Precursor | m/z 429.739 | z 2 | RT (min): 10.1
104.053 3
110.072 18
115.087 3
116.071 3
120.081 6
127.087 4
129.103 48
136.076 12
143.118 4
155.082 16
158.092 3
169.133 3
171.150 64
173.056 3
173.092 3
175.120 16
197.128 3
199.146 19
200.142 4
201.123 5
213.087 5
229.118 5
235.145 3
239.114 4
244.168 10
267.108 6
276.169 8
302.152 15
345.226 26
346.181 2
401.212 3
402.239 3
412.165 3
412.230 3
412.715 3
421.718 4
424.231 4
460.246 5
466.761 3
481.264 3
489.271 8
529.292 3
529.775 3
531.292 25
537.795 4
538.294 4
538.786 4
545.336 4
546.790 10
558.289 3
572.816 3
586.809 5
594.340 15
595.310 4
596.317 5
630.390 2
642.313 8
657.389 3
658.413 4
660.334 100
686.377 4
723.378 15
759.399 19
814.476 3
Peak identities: 175.120 (y1), 345.226 (y3), 531.292 (y5), 660.334 (y6), 759.399 (y7), 199.146 (b2), 158.092 (y1-NH3), 171.150 (a2), 173.056 (int(DG)), 201.123 (int(VE-CO)), 229.118 (int(VE))
Possible sequences:
1. VVEADGLR	secure, 99%
PTMs: none
Calculated mass: 857.4607 Da
Cleavages seen: 5 of 7
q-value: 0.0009
Taxon: Acididesulfobacillus acetoxydans
Observed mass: 857.463 Da

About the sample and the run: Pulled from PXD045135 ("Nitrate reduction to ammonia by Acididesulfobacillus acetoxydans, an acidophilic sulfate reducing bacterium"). The sample material stems from Acididesulfobacillus acetoxydans. Experimental condition: strain: DSM 29876; material: cells; medium: anoxic basal medium with glycerol and yeast extract; time: mid-exponential phase; treatment: sulfate as electron acceptor (20 mM sulfate). Proteolytic enzyme: trypsin. Precursors were fragmented using HCD; instrument: Orbitrap Exploris 480.